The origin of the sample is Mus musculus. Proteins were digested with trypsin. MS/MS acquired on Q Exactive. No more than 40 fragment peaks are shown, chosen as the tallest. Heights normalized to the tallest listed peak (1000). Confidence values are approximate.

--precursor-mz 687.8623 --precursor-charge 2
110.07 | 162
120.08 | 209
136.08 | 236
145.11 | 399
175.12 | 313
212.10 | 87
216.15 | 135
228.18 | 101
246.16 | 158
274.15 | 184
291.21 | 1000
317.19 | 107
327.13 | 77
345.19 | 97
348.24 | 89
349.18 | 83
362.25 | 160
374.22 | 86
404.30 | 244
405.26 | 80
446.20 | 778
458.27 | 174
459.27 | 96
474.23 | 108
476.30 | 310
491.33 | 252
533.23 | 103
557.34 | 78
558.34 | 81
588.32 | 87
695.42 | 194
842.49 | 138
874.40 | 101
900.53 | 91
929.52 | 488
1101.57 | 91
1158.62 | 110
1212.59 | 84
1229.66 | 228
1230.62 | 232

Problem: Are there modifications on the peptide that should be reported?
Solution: Yes. Modification list: an iTRAQ 4-plex tag on the N-terminus, deamidation on N3 and an iTRAQ 4-plex tag on K10.

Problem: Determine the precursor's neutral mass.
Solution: In daltons, 1373.710, from (m/z − 1.00728) × 2.

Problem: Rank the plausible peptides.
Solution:
- (itraq4)-EGN(deam)SFGFSLK(itraq4)	99%

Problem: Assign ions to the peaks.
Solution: immonium F 120.08 | whole tag 145.11 | a1 246.16 | b1 274.15 | y1 291.21 | y2 404.30 | b3 446.20 | y3 491.33 | b4 533.23 | y5 695.42 | y6 842.49 | y7 929.52 | y9 1101.57

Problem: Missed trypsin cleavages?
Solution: It has none.

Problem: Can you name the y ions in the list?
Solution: y1, y2, y3, y5, y6, y7 and y9.